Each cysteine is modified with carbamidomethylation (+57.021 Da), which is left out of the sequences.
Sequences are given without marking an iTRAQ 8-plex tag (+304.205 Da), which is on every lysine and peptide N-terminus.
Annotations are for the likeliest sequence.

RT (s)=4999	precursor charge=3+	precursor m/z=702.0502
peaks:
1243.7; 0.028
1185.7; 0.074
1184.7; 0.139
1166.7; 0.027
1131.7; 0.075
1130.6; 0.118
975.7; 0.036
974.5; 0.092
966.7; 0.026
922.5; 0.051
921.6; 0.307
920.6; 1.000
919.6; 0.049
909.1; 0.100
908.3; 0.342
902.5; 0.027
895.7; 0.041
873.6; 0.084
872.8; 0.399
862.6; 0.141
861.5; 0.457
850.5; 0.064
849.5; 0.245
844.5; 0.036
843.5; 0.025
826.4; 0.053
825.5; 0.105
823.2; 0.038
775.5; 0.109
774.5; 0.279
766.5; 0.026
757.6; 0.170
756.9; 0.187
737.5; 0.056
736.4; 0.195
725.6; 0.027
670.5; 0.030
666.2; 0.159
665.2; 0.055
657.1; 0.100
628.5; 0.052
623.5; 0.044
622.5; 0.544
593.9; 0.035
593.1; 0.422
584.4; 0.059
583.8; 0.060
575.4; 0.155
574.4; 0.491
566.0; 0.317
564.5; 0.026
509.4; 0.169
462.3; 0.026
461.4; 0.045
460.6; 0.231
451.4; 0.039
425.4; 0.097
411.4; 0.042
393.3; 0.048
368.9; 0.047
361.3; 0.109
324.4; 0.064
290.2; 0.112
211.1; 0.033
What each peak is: y(2) = 290.2 | y(3) = 361.3 | y(5) = 574.4 | y(7) = 774.5 | y(8) = 861.5 | y(9) = 974.5 | y(11) = 1184.7 | y(11) 2+ = 593.1 | y(12) 2+ = 628.5 | b(4) = 736.4 | b(5) = 849.5 | b(5) 2+ = 425.4 | b(6) = 920.6 | b(7) 2+ = 509.4 | b(8) = 1130.6 | b(8) 2+ = 566.0 | b(9) = 1243.7 | b(9) 2+ = 622.5 | b(10) 2+ = 666.2 | b(13) 2+ = 823.2 | b(14) 2+ = 872.8 | b(15) 2+ = 908.3 | y(6)-NH3 = 670.5 | y(8)-H2O = 843.5 | y(8)-NH3 = 844.5 | y(11)-H2O = 1166.7 | b(6)-H2O = 902.5 | b(10)-H2O 2+ = 657.1 | b(12)-H2O 2+ = 756.9 | y(5) M+1 = 575.4 | b(4) M+1 = 737.5 | y(7) M+1 = 775.5 | b(5) M+1 = 850.5 | y(8) M+1 = 862.6 | b(6) M+1 = 921.6 | y(9) M+1 = 975.7 | b(8) M+1 = 1131.7 | y(11) M+1 = 1185.7
Possible peptides: {"CAEALAPLLSSLNVADR": "99%"}
Mods: only the fixed ones
Chemical formula: C83[13C]7H154N25[15N]O29S
Calculated mass: 2103.1301 Da
Error: -0.6 ppm
Explained intensity: 82%
Cleavages seen: 11 of 16
Order not shown by the fragments: C1-A4, S11-L12, D16-R17

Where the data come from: The sample was obtained from Rattus rattus. The sample: material: INS-1E insulinoma cells; strain: INS-1E. Digestion: trypsin. Fragmentation was carried out by CID, with LTQ Orbitrap Velos as the instrument. MS2 resolution: low (0.5 m/z tolerance).